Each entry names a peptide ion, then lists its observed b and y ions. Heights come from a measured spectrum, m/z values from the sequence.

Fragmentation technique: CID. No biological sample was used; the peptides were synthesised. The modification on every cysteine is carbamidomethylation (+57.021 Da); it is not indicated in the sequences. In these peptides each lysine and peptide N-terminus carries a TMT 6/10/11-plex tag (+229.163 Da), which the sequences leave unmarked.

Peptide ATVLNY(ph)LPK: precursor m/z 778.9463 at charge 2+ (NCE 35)
301.207/15 = b1; 376.276/15 = y1; 402.255/20 = b2
472.246/5 = y5^2+; 473.328/100 = y2; 501.323/37 = b3
586.413/18 = y3; 614.407/35 = b4; 728.450/20 = b5
829.442/16 = y4; 943.485/37 = y5; 971.480/24 = b6
1056.569/69 = y6; 1084.564/55 = b7; 1155.638/14 = y7
1181.617/3 = b8; 1256.685/15 = y8

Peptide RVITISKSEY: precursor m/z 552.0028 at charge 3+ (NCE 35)
182.081/6 = y1; 193.639/3 = b1^2+; 243.174/3 = b2^2+
299.716/9 = b3^2+; 350.239/15 = b4^2+; 386.271/6 = b1
398.156/6 = y3; 406.781/12 = b5^2+; 450.297/100 = b6^2+
485.340/26 = b2; 598.424/9 = b3; 628.926/21 = b7^2+
672.442/15 = b8^2+; 699.471/3 = b4; 736.964/32 = b9^2+
755.414/44 = y4; 812.556/3 = b5; 842.446/29 = y5
955.530/6 = y6; 1056.578/3 = y7

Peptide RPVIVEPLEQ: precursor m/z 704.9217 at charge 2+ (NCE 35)
276.119/3 = y2; 386.271/6 = b1; 397.776/3 = b5^2+
462.297/22 = b6^2+; 483.324/2 = b2; 486.256/27 = y4
510.824/25 = b7^2+; 567.366/22 = b8^2+; 582.393/4 = b3
615.298/4 = y5; 631.887/100 = b9^2+; 695.477/22 = b4
794.545/16 = b5; 923.588/67 = b6; 926.519/1 = y8
1020.640/1 = b7; 1023.572/3 = y9; 1133.724/13 = b8
1262.767/16 = b9